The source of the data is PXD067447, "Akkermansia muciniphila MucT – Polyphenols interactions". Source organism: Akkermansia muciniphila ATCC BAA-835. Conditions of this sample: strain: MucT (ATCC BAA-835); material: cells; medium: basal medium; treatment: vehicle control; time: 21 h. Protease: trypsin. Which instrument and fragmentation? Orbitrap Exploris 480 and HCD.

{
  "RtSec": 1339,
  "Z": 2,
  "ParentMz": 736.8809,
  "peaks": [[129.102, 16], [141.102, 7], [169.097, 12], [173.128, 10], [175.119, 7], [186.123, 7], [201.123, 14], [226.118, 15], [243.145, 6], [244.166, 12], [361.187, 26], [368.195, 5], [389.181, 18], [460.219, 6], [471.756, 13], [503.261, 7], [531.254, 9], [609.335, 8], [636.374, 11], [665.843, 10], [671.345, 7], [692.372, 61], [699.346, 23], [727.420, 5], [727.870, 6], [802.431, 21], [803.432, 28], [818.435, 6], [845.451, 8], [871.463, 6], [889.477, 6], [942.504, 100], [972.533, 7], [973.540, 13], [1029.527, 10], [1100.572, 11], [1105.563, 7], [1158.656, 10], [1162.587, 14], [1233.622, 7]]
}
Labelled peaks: 244.166 = y2 +PK, 845.451 = y8, 942.504 = y9 +P, 471.756 = y9++, 1105.563 = y10 +Y, 1162.587 = y11 +G, 1233.622 = y12 +A, 665.843 = y13++ +P, 368.195 = b5, 531.254 = b6 +Y, 129.102 = y1-H2O, 503.261 = a6, 727.870 = parent-H2O++, 226.118 = int. PAG, 389.181 = int. PAGY
Assignment: AAPAGYPPNYGGIPK
How sure: high
Modified residues: none
Chemical formula: C69H101N17O19
Calculated monoisotopic mass: 1471.7460 Da
Mass error: +0.9 ppm
Intensity explained: 43%
Bonds covered: 7 of 14
Source protein: exo-alpha-sialidase (Amuc_1547, B2ULI1)
Protein's organism: Akkermansia muciniphila
Order not fixed by the main ion series: P8-I13, P14-K15